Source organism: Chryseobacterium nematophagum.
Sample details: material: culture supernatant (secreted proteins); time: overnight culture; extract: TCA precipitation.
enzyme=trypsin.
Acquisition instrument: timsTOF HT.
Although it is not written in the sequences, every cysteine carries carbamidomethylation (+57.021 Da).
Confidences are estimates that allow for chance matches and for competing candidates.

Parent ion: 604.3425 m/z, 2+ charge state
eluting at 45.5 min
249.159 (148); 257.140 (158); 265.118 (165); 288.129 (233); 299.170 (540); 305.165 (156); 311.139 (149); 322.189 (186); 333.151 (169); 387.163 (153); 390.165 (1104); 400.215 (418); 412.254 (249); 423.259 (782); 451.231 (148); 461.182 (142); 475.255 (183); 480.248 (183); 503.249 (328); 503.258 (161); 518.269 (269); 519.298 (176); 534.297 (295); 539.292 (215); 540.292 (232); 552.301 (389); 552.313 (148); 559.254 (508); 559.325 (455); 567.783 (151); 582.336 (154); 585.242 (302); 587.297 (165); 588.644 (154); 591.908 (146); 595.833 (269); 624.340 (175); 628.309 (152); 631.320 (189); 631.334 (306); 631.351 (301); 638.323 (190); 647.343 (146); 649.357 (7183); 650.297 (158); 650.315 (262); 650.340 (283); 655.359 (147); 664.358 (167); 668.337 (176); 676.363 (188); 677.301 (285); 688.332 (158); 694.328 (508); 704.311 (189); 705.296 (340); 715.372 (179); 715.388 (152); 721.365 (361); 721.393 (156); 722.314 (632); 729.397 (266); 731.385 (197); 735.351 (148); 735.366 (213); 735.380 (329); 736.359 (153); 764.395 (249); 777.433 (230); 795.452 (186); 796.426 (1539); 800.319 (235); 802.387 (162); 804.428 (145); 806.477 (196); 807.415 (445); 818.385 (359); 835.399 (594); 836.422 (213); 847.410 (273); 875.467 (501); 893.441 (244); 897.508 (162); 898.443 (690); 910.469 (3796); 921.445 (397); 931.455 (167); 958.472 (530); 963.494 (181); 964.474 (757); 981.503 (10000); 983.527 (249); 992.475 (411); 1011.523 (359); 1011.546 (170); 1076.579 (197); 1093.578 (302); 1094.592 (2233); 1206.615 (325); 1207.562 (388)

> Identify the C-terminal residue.
K, lysine.

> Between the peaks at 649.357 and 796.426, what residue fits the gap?
The two peaks differ by 147.069; this matches phenylalanine (F), residue mass 147.068.

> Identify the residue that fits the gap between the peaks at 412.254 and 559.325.
The residue matching the gap of 147.071 is phenylalanine (F), residue mass 147.068.

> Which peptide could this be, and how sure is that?
ILANFPEYLK
Probability correct: 0.99
Not ruled out: n/a

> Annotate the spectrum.
423.259 y3+, 552.301 y4+, 649.357 y5+, 796.426 y6+, 910.469 y7+, 981.503 y8+, 1094.592 y9+, 412.254 b4+, 559.325 b5+, 534.297 y4-H2O+, 631.351 y5-H2O+, 893.441 y7-NH3+, 963.494 y8-H2O+, 964.474 y8-NH3+, 1076.579 y9-H2O+, 539.292 y9-NH3++, 931.455 b8-NH3+, 595.833 precursor-NH3++, 299.170 int LAN, 390.165 int PEY, 503.249 int PEYL
Likely co-fragmented peptide: VVLYNLGEFR, charge 2, m/z 605.34; its peaks: 322.189 y2+, 451.231 y3+, 735.380 y6+, 898.443 y7+, 1011.523 y8+